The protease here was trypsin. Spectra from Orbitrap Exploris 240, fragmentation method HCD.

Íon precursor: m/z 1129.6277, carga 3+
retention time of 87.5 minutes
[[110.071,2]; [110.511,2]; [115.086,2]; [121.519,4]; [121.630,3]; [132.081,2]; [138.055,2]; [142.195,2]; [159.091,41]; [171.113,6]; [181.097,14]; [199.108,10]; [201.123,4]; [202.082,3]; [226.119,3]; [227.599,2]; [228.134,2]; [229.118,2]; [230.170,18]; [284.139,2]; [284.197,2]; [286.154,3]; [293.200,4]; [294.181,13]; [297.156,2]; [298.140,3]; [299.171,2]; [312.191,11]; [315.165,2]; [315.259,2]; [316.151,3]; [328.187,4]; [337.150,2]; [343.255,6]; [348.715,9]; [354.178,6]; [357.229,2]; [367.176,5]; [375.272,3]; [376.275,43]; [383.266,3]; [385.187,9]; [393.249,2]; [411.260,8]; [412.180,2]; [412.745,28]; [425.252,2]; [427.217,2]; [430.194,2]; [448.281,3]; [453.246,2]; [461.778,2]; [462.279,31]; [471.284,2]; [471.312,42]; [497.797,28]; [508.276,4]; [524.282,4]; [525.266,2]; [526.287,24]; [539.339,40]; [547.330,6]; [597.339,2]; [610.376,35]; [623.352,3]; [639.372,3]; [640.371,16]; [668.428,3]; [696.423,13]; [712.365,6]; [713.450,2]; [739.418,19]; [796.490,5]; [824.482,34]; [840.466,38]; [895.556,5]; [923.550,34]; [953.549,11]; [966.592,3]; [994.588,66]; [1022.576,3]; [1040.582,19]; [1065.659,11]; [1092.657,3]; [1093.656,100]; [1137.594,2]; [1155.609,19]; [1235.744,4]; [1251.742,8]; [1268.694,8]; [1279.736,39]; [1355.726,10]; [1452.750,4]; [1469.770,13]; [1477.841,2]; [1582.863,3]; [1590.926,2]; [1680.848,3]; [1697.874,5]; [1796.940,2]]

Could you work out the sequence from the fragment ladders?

The 3+ precursor at m/z 1129.6277 corresponds to a neutral mass of 3385.861 Da.

The y series is read from the C-terminus and starts from water plus a proton (19.018):
y1 376.275: +357.257 = K(+229.16)
y2 539.339: +163.064 = Y
y3 610.376: +71.037 = A
y4 739.418: +129.042 = E
y5 840.466: +101.048 = T
y6 953.549: +113.083 = L/I
y7 1040.582: +87.033 = S
y8 1155.609: +115.027 = D
y9 1268.694: +113.085 = L/I
y10 1355.726: +87.032 = S
y11 1469.770: +114.044 = N
y12 1582.863: +113.093 = L/I
y13 1697.874: +115.011 = D
y14 1796.940: +99.066 = V
Going from the last y ion to the whole peptide (MH+): 1589.93 = a stretch of undetermined residues

From the N-terminus, the b series, with one proton (1.007) as its origin:
b1 343.255: +342.248 = L/I with the terminal +229.16
b2 471.312: +128.057 = Q
b4 696.423: +225.111 = maybe P + Q; order not shown
b5 824.482: +128.059 = Q
b6 923.550: +99.068 = V
b7 994.588: +71.038 = A
b8 1093.656: +99.068 = V
b9 1279.736: +186.080 = W
b11 1477.841: +198.105 = maybe P + T; order not shown
b12 1590.926: +113.085 = L/I

These singly charged ions give only part of the sequence: [TMT6plex]-LQ<gap 225.111>QVAVW<gap 198.105>LVDLNSLDSLTEAYK[TMT6plex]. Read L as L or I.

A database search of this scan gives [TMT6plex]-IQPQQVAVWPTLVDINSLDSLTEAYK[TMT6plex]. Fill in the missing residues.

225.111: PQ, 225.111 by calculation
198.105: PT, 198.100 by calculation
Peptide mass: 3385.854 Da (calculated).

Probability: 99%
Annotation: 159.091 imm(W), 171.113 int. VA, 181.097 int. PT-H2O, 199.108 int. PT, 201.123 int. SL, 202.082 int. NS, 226.119 int. QP, 228.134 int. QV, 229.118 int. DI, 230.170 tag ion, 284.139 int. WP, 286.154 int. VW, 294.181 int. PTL-H2O, 297.156 int. INS-H2O, 298.140 int. SLD-H2O, 299.171 int. QVA, 312.191 int. PTL, 315.165 int. INS, 315.259 a1, 316.151 int. SLD, 328.187 int. LVD, 343.255 b1, 354.178 int. QPQ, 367.176 int. WPT-H2O, 376.275 y1, 385.187 int. WPT, 411.260 int. PTLV, 430.194 int. DINS, 453.246 int. PQQV, 471.312 b2, 524.282 int. PQQVA, 526.287 int. PTLVD, 539.339 y2, 610.376 y3, 623.352 int. PQQVAV, 639.372 int. PTLVDI, 668.428 a4, 696.423 b4, 739.418 y4, 796.490 a5, 824.482 b5, 840.466 y5, 895.556 a6, 923.550 b6, 953.549 y6, 966.592 a7, 994.588 b7, 1022.576 y7-H2O, 1040.582 y7, 1065.659 a8, 1093.656 b8, 1137.594 y8-H2O, 1155.609 y8, 1251.742 a9, 1268.694 y9, 1279.736 b9, 1355.726 y10, 1452.750 y11-NH3, 1469.770 y11, 1477.841 b11, 1582.863 y12, 1590.926 b12, 1680.848 y13-NH3, 1697.874 y13, 1796.940 y14